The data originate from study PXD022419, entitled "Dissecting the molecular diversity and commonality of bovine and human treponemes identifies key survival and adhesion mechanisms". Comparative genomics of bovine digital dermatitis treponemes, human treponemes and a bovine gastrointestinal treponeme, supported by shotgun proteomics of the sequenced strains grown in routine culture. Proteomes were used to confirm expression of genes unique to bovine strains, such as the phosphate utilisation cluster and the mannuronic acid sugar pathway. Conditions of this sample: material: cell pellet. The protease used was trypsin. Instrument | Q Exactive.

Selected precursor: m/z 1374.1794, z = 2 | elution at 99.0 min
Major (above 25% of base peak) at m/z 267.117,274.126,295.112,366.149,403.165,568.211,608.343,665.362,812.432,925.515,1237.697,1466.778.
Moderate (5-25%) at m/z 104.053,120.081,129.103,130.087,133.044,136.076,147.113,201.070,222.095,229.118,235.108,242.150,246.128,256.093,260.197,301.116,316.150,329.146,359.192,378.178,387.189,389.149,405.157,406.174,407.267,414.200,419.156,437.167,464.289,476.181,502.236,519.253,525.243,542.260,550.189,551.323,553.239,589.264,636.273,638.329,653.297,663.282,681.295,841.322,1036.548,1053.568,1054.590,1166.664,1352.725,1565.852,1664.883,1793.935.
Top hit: MYASDIC(+57.02)LEVVNDALQIFGGSGFLK (prob. 99%)
Molecular formula: C123H191N29O38S2
Calculated mass: 2746.3346 Da
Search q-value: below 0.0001
Protein: Cyclohex-1-ene-1-carbonyl-CoA dehydrogenase (FUT82_13575, A0A0B7GZ80)
Protein positions: 321-345
Order taken from the database: M1-Y2, S4-D5, E9-V10
Labelled peaks: imm M 104.053; imm F 120.081; y1-H2O 129.103; y1-NH3 130.087; imm C(cam) 133.044; imm Y 136.076; y1 147.113; int DI 229.118; int YA 235.108; int LQ 242.150; y2 260.197; a2 267.117; b2 295.112; int NDA 301.116; int SDI 316.150; int VND 329.146; b3 366.149; int ASDI 387.189; int DIC(+57.02) 389.149; int C(+57.02)LE 403.165; y3 407.267; int NDAL 414.200; int YASD 437.167; y4 464.289; int SDIC(+57.02) 476.181; int DIC(+57.02)L 502.236; y5 551.323; b5 568.211; y6 608.343; a6 653.297; b6-H2O 663.282; y7 665.362; b6 681.295; y8 812.432; b7 841.322; y9 925.515; y10-NH3 1036.548; y10 1053.568; y11 1166.664; y12 1237.697; y13 1352.725; y14 1466.778; y15 1565.852; y17 1793.935